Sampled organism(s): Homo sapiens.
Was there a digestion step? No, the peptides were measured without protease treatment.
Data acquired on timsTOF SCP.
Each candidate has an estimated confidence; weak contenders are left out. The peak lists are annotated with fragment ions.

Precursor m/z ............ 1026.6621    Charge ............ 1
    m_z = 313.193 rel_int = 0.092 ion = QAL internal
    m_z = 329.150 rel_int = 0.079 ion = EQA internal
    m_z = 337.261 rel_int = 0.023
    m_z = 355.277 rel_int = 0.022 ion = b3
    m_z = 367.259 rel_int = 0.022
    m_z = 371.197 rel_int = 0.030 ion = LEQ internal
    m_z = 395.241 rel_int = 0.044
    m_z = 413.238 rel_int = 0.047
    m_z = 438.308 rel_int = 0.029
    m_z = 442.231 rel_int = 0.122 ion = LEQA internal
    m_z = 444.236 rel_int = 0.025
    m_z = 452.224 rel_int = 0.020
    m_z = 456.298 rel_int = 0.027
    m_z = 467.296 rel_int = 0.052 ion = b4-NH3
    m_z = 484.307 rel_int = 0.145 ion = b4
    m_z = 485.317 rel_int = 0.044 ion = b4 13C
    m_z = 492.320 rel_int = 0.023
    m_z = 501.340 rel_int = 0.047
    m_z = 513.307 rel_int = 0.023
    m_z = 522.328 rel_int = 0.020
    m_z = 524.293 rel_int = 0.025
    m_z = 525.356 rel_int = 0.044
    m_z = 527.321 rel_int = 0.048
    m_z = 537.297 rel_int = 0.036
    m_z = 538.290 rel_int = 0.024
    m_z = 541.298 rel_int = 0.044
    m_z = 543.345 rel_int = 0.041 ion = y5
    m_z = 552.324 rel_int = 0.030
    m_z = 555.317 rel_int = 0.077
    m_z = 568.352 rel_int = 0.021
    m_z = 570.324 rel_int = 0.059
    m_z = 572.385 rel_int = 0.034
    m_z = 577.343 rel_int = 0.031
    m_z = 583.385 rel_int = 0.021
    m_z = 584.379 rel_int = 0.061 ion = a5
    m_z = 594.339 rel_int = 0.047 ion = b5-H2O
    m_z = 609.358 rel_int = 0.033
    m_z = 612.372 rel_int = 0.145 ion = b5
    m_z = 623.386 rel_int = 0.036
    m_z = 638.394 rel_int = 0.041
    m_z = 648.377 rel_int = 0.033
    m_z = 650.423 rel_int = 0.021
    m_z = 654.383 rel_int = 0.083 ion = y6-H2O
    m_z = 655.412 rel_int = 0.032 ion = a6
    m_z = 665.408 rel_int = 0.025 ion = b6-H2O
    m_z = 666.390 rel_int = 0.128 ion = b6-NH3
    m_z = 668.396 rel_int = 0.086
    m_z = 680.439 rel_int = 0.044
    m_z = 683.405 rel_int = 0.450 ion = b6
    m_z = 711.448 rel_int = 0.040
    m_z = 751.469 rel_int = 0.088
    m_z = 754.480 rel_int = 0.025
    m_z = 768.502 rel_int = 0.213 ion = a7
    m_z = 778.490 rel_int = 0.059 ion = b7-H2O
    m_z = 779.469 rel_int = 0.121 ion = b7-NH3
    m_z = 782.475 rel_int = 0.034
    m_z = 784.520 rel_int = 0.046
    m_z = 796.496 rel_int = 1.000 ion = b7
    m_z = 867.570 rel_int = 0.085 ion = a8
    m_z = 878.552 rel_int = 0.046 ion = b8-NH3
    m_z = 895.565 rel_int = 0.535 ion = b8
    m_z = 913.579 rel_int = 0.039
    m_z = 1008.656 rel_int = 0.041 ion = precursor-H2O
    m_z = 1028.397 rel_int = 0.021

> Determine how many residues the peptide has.
9 residues long.

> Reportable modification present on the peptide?
No.

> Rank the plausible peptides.
* KLLEQALVI, 0.99

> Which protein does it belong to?
Chromodomain-helicase-DNA-binding protein 5 (CHD5, Q8TDI0), residues 1794 to 1802 (other genes whose proteins hold it: 2).

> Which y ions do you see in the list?
y5.

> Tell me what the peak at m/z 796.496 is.
m/z 796.496 is b7: the first 7 residues (KLLEQAL), charge 1+.

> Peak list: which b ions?
b3, b4, b5, b6, b7 and b8.